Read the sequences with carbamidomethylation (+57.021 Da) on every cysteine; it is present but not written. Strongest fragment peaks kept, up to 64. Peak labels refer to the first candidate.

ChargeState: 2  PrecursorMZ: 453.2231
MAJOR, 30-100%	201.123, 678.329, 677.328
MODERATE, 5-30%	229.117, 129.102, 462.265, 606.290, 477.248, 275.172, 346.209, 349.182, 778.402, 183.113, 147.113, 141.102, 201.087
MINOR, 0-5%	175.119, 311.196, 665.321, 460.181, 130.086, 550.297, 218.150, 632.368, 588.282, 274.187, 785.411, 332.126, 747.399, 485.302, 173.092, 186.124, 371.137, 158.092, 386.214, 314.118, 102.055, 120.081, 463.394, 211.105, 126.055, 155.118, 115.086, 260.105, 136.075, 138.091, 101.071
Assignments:
147.113	y1
218.150	y2
275.172	y3
346.209	y4
477.248	y5
606.290	y6
677.328	y7
229.117	b2
129.102	y1-18
130.086	y1-17
588.282	y6-18
211.105	b2-18
201.123	a2
173.092	internal AE-28
201.087	internal AE
260.105	internal MAG
314.118	internal AEM-18
332.126	internal AEM
102.055	immonium E
Matches:
1. DLAEMAGAK [99%]
Mods: none; Molecular formula: C37H64N10O14S; Calculated monoisotopic mass: 904.4324 Da; Mass error: -0.9 ppm; Share of listed intensity explained: 63%

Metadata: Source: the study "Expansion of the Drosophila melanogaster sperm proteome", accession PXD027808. Sample origin: Drosophila melanogaster. Sperm in LDS buffer with reducing agent, 1D SDS-PAGE, in-gel trypsin digestion; nano C18 EASY-spray column, 120 min acetonitrile gradient; Q Exactive, data-dependent Top 20 MS/MS. Recorded for this sample: strain: w1118; material: sperm from seminal vesicles; time: 7 days old; medium: cornmeal medium. Peptides were produced with trypsin as the protease. The instrument was Q Exactive.